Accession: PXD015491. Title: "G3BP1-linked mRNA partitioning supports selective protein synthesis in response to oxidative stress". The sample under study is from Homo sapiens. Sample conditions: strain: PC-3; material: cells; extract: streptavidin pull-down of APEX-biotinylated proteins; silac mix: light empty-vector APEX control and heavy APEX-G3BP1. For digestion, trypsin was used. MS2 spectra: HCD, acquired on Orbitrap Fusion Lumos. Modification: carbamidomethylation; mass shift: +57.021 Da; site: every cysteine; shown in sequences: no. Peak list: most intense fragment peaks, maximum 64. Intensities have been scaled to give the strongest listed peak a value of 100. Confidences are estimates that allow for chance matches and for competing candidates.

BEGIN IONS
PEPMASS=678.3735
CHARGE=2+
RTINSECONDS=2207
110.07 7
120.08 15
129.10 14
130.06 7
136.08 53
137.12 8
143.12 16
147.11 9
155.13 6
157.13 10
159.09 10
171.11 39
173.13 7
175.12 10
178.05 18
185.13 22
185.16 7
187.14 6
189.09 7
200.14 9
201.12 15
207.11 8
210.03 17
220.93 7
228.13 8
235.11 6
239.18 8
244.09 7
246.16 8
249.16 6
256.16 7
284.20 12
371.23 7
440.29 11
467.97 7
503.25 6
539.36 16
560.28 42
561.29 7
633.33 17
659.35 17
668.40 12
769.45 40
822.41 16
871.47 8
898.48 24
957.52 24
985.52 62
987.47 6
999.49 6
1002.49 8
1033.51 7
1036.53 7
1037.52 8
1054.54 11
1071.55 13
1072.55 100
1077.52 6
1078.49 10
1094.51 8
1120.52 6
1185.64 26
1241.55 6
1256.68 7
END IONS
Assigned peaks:
a2 143.12
b2 171.11
int. LS-28 173.13
y1 185.13
int. LS 201.12
y2 256.16
b3 284.20
b4 371.23
y4 440.29
y5 539.36
y6 668.40
y7 769.45
y8 898.48
y9 985.52
y10-18 1054.54
y10 1072.55
y11 1185.64
y12 1256.68
Plausible peptides:
  VALSSETEVALAR[Label:13C(6)15N(4)], 99%
Modified residues: a heavy SILAC label on R13; Formula: C51[13C]6H100N12[15N]4O21; Monoisotopic mass: 1354.7332 Da; Intensity explained: 46%; Source protein: Microtubule-associated protein 4 (MAP4, P27816); Location: 436-448; Neutral mass: 1354.732 Da